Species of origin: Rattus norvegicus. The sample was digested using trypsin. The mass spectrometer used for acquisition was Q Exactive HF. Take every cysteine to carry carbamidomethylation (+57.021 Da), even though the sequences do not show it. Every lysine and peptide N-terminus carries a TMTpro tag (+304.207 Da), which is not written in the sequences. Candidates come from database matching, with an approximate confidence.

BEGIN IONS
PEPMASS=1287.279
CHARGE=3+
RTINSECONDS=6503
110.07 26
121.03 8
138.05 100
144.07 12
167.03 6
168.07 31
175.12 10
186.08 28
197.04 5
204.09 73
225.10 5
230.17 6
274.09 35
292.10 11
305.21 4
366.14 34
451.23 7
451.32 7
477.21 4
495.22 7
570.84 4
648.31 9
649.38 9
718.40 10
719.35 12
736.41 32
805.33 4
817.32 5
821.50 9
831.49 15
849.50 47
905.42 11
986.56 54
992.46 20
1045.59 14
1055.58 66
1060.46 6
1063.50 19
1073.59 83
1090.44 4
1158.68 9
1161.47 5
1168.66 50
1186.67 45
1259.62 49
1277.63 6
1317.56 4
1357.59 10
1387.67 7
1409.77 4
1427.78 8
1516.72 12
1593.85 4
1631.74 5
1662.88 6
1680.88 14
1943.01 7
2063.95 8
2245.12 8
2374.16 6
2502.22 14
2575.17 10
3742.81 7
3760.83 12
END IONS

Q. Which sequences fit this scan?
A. GSSLSIHSLPSGPSSPFSTDEQPVASWAQS[+79.9663]FER (99%)

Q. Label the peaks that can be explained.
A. 175.12 -> y1 | 451.23 -> y3 | 817.32 -> y6 | 1090.44 -> y8 | 1161.47 -> y9 | 1357.59 -> y11 | 649.38 -> b4 | 736.41 -> b5 | 849.50 -> b6 | 986.56 -> b7 | 1073.59 -> b8 | 1186.67 -> b9 | 1427.78 -> b12 | 1943.01 -> b17 | 648.31 -> y5-98 | 719.35 -> y6-98 | 905.42 -> y7-98 | 992.46 -> y8-98 | 1063.50 -> y9-98 | 1259.62 -> y11-98 | 1387.67 -> y12-98 | 1516.72 -> y13-98 | 1631.74 -> y14-98 | 2063.95 -> y18-98 | 718.40 -> b5-18 | 831.49 -> b6-18 | 1055.58 -> b8-18 | 1168.66 -> b9-18 | 1409.77 -> b12-18 | 1593.85 -> b14-18 | 1680.88 -> b15-18 | 821.50 -> a6 | 1045.59 -> a8 | 1158.68 -> a9 | 225.10 -> int(HS) | 110.07 -> Imm-H | 305.21 -> intact tag

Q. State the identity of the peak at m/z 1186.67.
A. m/z 1186.67 is identified as b9, representing the first 9 residues (GSSLSIHSL), charge 1+.